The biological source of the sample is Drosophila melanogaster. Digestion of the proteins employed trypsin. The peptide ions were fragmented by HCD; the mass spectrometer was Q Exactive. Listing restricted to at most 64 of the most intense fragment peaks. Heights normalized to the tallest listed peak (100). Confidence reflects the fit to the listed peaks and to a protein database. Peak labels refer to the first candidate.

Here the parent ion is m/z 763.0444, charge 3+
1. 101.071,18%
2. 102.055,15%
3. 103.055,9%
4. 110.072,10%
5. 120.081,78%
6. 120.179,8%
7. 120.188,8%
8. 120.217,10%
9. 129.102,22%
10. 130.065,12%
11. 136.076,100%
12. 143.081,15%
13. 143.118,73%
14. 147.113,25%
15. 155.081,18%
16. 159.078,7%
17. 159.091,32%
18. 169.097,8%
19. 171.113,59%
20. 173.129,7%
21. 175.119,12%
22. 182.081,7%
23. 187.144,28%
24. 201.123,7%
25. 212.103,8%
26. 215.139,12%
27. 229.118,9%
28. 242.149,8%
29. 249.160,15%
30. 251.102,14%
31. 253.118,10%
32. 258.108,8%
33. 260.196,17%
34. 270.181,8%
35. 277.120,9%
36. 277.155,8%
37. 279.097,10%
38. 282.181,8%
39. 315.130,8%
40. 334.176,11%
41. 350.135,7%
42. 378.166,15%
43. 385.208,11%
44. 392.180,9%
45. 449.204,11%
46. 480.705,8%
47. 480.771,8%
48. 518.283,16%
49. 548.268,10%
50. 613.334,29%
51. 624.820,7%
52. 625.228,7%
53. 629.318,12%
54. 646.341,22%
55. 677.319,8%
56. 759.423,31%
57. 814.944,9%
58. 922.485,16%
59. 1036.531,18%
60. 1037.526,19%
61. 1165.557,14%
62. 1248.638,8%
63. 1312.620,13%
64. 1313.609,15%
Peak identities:
| m/z | ion |
|---|---|
| 136.076 | immonium Y |
| 120.081 | immonium F |
| 143.118 | a2 |
| 171.113 | b2 |
| 759.423 | y6 |
| 147.113 | y1 |
| 646.341 | y5 |
| 129.102 | y1-H2O |
| 1037.526 | y8 13C |
| 101.071 | immonium Q |
| 1036.531 | y8 |
| 260.196 | y2 |
| 518.283 | y4 |
| 922.485 | y7 |
| 249.160 | internal YI-CO |
| 378.166 | internal VDY |
| 102.055 | immonium E |
| 251.102 | internal DY-CO |
| 629.318 | y5-NH3 |
| 385.208 | b4 |
| 548.268 | b5 |
| 279.097 | internal DY |
| 277.120 | internal FE |
| 229.118 | internal ID |
| 392.180 | internal DYI |
| 242.149 | internal LQ |
| 270.181 | b3 |
| 258.108 | internal QE |
| 315.130 | internal DAQ |
| 277.155 | internal YI |
| 201.123 | internal ID-CO |
Peptide matches: {"AVVDYIDAQFENYLQEELK": "99%"}
Mods: none; Molecular formula: C104H155N23O35; Precursor mass error: +2.5 ppm; Explained intensity: 64%; Source protein: Septin-2 (Septin2, P54359); Location: 118-136; Protein's organism: Drosophila melanogaster; Precursor neutral mass: 2286.111 Da; Order taken from the database: A1-V2, I6-E11